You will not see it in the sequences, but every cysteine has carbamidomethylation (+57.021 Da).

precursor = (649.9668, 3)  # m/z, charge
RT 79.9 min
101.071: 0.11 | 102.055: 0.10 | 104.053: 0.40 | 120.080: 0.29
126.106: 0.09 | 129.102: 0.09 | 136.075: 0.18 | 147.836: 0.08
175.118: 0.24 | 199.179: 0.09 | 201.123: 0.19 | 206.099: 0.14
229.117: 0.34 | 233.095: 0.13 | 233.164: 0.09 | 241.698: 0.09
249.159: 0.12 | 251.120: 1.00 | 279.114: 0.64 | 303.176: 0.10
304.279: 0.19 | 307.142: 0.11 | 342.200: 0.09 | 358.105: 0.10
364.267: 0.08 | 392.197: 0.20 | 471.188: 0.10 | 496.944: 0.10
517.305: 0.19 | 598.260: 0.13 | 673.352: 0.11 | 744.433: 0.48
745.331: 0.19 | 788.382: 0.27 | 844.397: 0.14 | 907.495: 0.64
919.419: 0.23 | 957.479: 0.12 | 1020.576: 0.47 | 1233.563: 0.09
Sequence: EMDLQVQNAMDQLEQR, fairly confident, 90%
Modifications: none | Precursor mass error: -2.1 ppm | Share of listed intensity explained: 24% | Species: Homo sapiens | Precursor neutral mass: 1946.879 Da
Assignments: {"imm(Q)": 101.071, "a1+": 102.055, "imm(M)": 104.053, "y1+": 175.118, "a2+": 233.095, "y2+": 303.176, "b3-H2O+": 358.105, "b4-H2O+": 471.188, "y5+": 673.352, "y6+": 788.382, "b7+": 844.397, "y7+": 919.419}

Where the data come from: Sample origin: Homo sapiens. Experimental condition: strain: HEK293T; material: cells, streptavidin pull-down of biotinylated proteins; treatment: biotin; dose: 500 µM biotin; time: 0.5 h biotin labelling; medium: DMEM with 10% fetal bovine serum. Digestion of the proteins employed trypsin. Instrument: LTQ Orbitrap Velos (fragmentation by HCD).